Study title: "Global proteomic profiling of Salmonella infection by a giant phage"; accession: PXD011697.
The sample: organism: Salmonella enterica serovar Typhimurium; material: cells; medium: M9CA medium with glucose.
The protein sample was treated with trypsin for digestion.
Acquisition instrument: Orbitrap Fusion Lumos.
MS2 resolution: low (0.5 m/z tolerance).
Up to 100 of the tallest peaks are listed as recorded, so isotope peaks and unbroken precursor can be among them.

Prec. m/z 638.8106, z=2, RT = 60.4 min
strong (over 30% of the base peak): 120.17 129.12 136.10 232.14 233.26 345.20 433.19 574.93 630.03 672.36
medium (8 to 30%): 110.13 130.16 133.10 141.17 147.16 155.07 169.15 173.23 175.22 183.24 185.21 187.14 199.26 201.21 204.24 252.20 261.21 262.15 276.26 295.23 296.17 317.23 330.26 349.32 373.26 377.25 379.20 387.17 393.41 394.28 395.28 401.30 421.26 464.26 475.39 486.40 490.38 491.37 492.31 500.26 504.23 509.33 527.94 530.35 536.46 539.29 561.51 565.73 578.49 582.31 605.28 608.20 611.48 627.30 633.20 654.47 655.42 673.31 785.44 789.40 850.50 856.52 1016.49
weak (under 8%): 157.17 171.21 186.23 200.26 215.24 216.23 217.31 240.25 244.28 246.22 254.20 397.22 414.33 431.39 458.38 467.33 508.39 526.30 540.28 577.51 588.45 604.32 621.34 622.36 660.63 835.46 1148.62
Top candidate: FLC(cam)AIPAAHNY
Match probability: 0.99
Modifications: carbamidomethylation on C3
Formula: C59H85N15O15S
Bond coverage: 7 of 10
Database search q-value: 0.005
Neutral mass: 1275.607 Da
Termini: one end was not made by the enzyme
Residues whose order the peaks leave open: F1-L2, P6-A7, N10-Y11
Labelled peaks: 296.17 y2, 433.19 y3, 504.23 y4, 672.36 y6, 785.44 y7, 856.52 y8, 1016.49 y9, 261.21 b2, 421.26 b3, 492.31 b4, 605.28 b5, 233.26 a2, 464.26 a4, 630.03 parent-H2O++, 110.13 imm H, 136.10 imm Y, 673.31 y6 13C